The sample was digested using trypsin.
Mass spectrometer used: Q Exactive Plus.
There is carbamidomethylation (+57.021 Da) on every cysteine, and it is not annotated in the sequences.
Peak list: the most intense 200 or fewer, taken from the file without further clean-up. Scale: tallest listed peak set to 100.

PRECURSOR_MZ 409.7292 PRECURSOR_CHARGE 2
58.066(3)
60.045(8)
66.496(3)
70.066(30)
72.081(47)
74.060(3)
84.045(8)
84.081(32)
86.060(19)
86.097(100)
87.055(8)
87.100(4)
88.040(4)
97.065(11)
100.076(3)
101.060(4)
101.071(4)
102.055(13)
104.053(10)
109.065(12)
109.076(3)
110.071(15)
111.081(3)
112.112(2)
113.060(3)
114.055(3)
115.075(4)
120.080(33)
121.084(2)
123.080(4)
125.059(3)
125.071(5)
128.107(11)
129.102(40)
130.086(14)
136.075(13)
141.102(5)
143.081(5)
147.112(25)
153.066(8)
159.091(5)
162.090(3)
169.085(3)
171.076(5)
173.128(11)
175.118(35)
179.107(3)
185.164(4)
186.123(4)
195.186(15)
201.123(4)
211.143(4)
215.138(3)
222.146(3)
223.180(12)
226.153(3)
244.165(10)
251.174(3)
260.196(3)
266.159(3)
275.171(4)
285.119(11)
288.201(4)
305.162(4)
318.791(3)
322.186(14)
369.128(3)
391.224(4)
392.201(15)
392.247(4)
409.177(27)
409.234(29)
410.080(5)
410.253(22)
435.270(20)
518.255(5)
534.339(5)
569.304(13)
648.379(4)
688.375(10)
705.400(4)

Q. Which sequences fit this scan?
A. (+42.01)-AGNVIFR [0.90]

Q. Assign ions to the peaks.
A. 175.12 -> y1 +R; 322.19 -> y2 +F; 435.27 -> y3 +I; 534.34 -> y4 +V; 648.38 -> y5 +N; 705.40 -> y6 +G; 114.06 -> b1 +(+42.01)-A; 171.08 -> b2 +G; 285.12 -> b3 +N; 305.16 -> y2-NH3; 688.38 -> y6-NH3; 153.07 -> b2-H2O; 86.06 -> a1; 143.08 -> a2; 72.08 -> imm V; 86.10 -> imm L/I; 87.06 -> imm N; 120.08 -> imm F; 87.10 -> imm L/I iso1; 121.08 -> imm F iso1

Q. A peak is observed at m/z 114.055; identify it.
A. Identity of m/z 114.055: b1 - the first residue (A), charge 1+.

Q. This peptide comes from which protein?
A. Succinyl-CoA:3-ketoacid coenzyme A transferase 1, mitochondrial (Oxct1, Q9D0K2), residues 218 to 224.

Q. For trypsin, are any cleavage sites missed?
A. No missed sites.